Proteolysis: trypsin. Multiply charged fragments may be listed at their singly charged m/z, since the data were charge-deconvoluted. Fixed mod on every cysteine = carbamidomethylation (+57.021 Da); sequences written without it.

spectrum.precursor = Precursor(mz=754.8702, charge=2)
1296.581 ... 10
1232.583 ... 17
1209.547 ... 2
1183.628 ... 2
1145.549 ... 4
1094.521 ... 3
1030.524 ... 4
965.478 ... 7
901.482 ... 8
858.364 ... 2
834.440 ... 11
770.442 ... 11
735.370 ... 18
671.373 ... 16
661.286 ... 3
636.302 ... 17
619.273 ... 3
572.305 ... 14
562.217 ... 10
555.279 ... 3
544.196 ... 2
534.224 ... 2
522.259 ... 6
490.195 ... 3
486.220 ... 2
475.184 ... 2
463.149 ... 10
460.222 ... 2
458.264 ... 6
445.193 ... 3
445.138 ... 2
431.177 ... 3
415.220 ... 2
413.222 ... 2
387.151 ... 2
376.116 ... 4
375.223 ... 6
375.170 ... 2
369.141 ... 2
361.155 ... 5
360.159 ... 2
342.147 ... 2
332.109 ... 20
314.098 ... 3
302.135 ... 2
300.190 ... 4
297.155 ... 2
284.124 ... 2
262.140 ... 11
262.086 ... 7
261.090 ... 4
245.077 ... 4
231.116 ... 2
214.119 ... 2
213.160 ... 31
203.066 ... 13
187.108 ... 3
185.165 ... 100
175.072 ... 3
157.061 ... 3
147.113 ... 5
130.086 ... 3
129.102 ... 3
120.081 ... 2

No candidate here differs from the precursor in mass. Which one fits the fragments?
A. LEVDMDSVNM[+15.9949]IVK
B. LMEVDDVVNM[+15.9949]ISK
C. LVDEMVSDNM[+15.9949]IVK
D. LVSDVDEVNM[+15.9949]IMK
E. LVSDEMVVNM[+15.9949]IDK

LVSDEMVVNM[+15.9949]IDK, candidate E. The b and y ions that match come to 1 for A, 1 for B, 4 for C, 7 for D and 14 for E.

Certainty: 99%
Labelled peaks: 147.113 = y(1), 262.140 = y(2), 375.223 = y(3), 522.259 = y(4), 636.302 = y(5), 735.370 = y(6), 834.440 = y(7), 965.478 = y(8), 1094.521 = y(9), 1209.547 = y(10), 1296.581 = y(11), 213.160 = b(2), 300.190 = b(3), 415.220 = b(4), 129.102 = y(1)-H2O, 130.086 = y(1)-NH3, 458.264 = y(4)-CH4SO, 572.305 = y(5)-CH4SO, 619.273 = y(5)-NH3, 671.373 = y(6)-CH4SO, 770.442 = y(7)-CH4SO, 901.482 = y(8)-CH4SO, 1030.524 = y(9)-CH4SO, 1145.549 = y(10)-CH4SO, 1232.583 = y(11)-CH4SO, 185.165 = a(2), 175.072 = int SD-CO, 187.108 = int VS, 203.066 = int SD, 214.119 = int VN, 231.116 = int MV, 245.077 = int DE, 261.090 = int EM, 262.086 = int NM[+15.9949], 284.124 = int VSD-H2O, 302.135 = int VSD, 314.098 = int SDE-H2O, 332.109 = int SDE, 342.147 = int EMV-H2O, 360.159 = int EMV, 361.155 = int VNM[+15.9949], 375.170 = int NM[+15.9949]I, 376.116 = int DEM, 431.177 = int VSDE, 460.222 = int VVNM[+15.9949], 463.149 = int SDEM, 475.184 = int DEMV, 490.195 = int NM[+15.9949]ID